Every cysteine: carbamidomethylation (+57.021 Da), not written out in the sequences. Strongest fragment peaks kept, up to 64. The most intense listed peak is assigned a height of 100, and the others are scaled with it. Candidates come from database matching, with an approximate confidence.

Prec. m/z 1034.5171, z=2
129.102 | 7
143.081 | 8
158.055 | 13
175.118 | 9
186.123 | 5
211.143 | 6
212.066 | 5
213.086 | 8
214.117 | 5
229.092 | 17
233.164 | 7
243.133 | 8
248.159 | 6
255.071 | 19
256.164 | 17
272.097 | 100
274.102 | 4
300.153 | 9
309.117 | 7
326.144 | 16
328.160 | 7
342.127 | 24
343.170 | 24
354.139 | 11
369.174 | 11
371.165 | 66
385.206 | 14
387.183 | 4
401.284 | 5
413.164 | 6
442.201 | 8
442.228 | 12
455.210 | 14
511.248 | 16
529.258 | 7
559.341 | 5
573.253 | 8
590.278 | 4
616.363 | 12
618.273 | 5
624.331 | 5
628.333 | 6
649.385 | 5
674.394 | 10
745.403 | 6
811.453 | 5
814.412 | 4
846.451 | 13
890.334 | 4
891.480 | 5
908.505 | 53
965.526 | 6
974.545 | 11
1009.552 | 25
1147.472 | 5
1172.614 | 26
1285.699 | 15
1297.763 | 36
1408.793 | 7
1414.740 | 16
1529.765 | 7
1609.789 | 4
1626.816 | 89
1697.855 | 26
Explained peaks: 175.118: y_1 | 401.284: y_3 | 674.394: y_5 | 811.453: y_6 | 908.505: y_7 | 1009.552: y_8 | 1172.614: y_9 | 1285.699: y_10 | 1414.740: y_11 | 1529.765: y_12 | 1626.816: y_13 | 1697.855: y_14 | 158.055: b_1 | 272.097: b_2 | 371.165: b_3 | 442.201: b_4 | 891.480: y_7-NH3 | 1609.789: y_13-NH3 | 255.071: b_2-NH3 | 354.139: b_3-NH3 | 343.170: a_3 | 186.123: int. NV-CO | 213.086: int. PD | 214.117: int. NV | 243.133: int. EL | 342.127: int. PDE | 413.164: int. APDE | 455.210: int. PDEL | 618.273: int. PDELY
Best candidate: (carb)-NNVAPDELYTPHSWLLR
ID confidence: high
Matched intensity: 66% | Cleavages seen: 14 of 16 | Protein: Lanosterol synthase (LSS, P48449) | Organism: Homo sapiens | Precursor neutral mass: 2067.020 Da | Residues whose order the peaks leave open: S13-W14

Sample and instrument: In terms of species, the sample is from Homo sapiens. Conditions of this sample: clinical group: histologically normal; time: fetal; material: testis; extract: basic reversed-phase peptide fractionation; method: basic reversed-phase fractionation, LTQ Orbitrap Elite; fraction: 24. For digestion, trypsin was used. Fragmentation | HCD.